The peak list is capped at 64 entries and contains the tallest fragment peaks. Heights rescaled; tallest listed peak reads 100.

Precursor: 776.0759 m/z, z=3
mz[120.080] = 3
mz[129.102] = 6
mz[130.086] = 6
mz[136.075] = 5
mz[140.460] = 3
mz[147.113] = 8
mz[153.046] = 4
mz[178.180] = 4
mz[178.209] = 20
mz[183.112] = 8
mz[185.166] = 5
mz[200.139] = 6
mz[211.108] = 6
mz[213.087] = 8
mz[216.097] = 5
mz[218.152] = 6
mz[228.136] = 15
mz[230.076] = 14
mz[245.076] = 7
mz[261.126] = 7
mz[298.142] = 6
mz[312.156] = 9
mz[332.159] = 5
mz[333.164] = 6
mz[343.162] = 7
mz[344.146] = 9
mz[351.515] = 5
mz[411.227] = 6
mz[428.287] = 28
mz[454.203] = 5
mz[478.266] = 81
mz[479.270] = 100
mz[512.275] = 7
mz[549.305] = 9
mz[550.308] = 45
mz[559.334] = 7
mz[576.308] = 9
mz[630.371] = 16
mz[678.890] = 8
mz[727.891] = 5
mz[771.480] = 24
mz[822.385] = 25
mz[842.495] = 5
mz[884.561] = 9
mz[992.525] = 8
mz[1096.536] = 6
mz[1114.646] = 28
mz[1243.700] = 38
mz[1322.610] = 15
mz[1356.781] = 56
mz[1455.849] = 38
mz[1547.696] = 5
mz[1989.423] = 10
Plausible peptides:
1. INDNADEVVLETEITNKPALK: 98%
Molecular formula: C100H168N26O37 | Calculated monoisotopic mass: 2325.2064 Da | Precursor mass error: -0.2 ppm | Matched intensity: 40% | Bonds covered: 11 of 20 | Protein: N-terminal methionine N(alpha)-acetyltransferase NatC (LOC113495848, A0A7E5VQM8) | Position in protein: 242-262 | Organism: Trichoplusia ni
Matched peaks: 1356.78: y12 | 1455.85: y13 | 1243.70: y11 | 428.29: y4 | 1114.65: y10 | 771.48: y7 | 228.14: b2 | 884.56: y8 | 549.31: y10-NH3++ | 344.15: int. DEV | 992.53: y18++ | 678.89: y12++ | 147.11: y1 | 343.16: b3 | 211.11: b2-NH3 | 129.10: y1-H2O | 130.09: y1-NH3 | 200.14: a2 | 842.50: y15++

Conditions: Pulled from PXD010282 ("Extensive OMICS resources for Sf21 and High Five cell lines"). The study covers Spodoptera frugiperda and Trichoplusia ni. The enzyme used for digestion was trypsin. Charge deconvolution was applied to those fragments whose charge was readable.